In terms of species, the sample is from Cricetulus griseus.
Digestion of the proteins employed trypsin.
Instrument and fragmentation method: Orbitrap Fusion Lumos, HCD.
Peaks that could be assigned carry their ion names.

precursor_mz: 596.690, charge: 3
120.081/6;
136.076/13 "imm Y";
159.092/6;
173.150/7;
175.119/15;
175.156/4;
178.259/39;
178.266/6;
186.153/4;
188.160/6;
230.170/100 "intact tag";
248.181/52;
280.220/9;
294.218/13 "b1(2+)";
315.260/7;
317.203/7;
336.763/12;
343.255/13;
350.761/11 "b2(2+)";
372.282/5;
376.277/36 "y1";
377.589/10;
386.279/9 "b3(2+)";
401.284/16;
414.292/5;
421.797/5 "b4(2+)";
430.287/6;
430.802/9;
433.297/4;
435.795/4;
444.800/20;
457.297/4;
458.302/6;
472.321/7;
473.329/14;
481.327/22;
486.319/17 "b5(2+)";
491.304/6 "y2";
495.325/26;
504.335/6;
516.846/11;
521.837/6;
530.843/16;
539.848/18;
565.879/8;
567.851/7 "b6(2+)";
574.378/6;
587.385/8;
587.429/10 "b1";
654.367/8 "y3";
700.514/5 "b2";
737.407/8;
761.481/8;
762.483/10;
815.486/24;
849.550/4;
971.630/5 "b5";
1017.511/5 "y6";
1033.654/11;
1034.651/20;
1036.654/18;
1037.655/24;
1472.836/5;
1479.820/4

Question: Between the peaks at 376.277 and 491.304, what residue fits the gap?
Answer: Observed difference: 115.027. Matching residue: aspartate (D). Residue mass: 115.027.

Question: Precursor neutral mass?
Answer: The m/z less the proton mass (1.00728), all multiplied by 3, is 1787.048 Da.

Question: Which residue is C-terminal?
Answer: K, that is, lysine.

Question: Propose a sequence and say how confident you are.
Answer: (tmt)-K(tmt)IAAEYYDK(tmt)
Est. probability: 99%

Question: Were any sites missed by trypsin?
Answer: Number missed: 1, directly after K1.

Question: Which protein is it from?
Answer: Sphingolipid delta(4)-desaturase DES1 (I79_000048, G3GRA5), residues 195 to 203; the same sequence is also encoded elsewhere (other genes: 6).

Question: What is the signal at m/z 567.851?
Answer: The ion b6(2+) gives the peak at m/z 567.851; it corresponds to the first 6 residues (KIAAEY), charge 2+.

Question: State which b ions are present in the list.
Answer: b1, b2, b3, b4, b5 and b6.